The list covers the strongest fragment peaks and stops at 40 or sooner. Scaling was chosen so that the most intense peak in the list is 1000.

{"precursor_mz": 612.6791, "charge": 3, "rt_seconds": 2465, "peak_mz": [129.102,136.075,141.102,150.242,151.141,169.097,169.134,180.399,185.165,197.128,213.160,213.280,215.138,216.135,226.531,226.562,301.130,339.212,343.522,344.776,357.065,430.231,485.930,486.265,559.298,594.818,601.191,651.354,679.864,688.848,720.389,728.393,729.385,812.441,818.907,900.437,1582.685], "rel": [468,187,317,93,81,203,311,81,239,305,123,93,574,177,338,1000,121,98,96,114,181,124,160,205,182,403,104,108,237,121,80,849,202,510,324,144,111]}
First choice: VLPAPGIAYQQGRPNVR
Est. probability: 90%
Lower-ranked matches: none found
Modified residues: none | Theoretical neutral mass: 1835.0166 Da | Precursor error: -0.6 ppm | Cleavages seen: 6 of 16 | Source protein: Piwi domain-containing protein (FOMPIDRAFT_1062015, S8DWH4) | Order not shown by the fragments: V1-L2, P3-A4, Y9-R17
Fragment matches: y9++ at 559.298; y10++ at 594.818; y11++ at 651.354; y12++ at 679.864; y13++ at 728.393; y15++ at 812.441; b2 at 213.160; a2 at 185.165; Imm-Y at 136.075

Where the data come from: The biological source of the sample is Fomitopsis pinicola. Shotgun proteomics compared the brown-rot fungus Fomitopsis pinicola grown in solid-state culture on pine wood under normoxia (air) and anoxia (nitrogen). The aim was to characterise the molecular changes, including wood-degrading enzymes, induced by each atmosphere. For digestion, trypsin was used. Which instrument? Orbitrap Exploris 480.